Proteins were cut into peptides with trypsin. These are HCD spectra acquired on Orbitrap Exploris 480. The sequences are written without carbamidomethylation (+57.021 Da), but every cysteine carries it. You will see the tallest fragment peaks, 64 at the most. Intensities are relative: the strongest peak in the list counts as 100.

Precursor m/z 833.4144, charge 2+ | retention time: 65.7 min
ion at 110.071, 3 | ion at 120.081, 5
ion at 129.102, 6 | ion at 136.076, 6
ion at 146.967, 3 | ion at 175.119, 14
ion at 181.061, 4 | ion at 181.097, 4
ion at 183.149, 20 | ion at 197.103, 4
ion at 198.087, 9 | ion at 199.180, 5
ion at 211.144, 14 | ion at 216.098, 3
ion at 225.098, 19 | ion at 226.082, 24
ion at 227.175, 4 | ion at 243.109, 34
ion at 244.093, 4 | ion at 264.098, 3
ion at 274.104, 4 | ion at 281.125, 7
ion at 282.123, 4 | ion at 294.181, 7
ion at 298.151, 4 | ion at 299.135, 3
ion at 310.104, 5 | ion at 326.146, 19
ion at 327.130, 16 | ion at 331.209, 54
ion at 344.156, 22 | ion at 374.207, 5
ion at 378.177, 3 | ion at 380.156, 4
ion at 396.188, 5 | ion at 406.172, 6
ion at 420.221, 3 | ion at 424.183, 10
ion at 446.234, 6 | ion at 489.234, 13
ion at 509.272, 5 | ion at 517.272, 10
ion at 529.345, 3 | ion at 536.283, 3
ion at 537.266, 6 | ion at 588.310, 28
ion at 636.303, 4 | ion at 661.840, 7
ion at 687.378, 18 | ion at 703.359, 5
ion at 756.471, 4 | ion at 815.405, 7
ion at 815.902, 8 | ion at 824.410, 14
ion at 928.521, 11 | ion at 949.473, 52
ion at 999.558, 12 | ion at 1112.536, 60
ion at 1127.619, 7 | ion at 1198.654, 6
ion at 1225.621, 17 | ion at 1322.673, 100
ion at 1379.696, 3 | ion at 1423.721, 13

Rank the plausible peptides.
QNTPLYDFVAADGVR (99%)

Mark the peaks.
1322.67 y12
1112.54 y10
331.21 y3
949.47 y9
243.11 b2
588.31 y6
226.08 b2-NH3
344.16 b3
183.15 internal-PL-CO
326.15 b3-H2O
225.10 b2-H2O
687.38 y7
1225.62 y11
327.13 b3-NH3
175.12 y1
824.41 parent-H2O^2
211.14 internal-PL
1423.72 y13
489.23 internal-PLYD
424.18 b4-NH3
517.27 y5
198.09 internal-NT-H2O
661.84 y12^2
136.08 immonium Y
537.27 b5-NH3
446.23 y4
374.21 internal-PLY
703.36 y13-H2O^2
120.08 immonium F
244.09 internal-ADG
636.30 internal-PLYDF
216.10 internal-NT
536.28 b5-H2O

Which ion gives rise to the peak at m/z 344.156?
For m/z 344.156, the assignment is b3: the first 3 residues (QNT), charge 1+.

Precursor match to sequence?
Calculation gives m/z 833.4152, hence an error of -1.0 ppm.

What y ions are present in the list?
y1, y3, y4, y5, y6, y7, y9, y10, y11, y12 and y13.

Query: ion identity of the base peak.
The peak at m/z 1322.673 is assigned to y12, which represents the last 12 residues (PLYDFVAADGVR), charge 1+.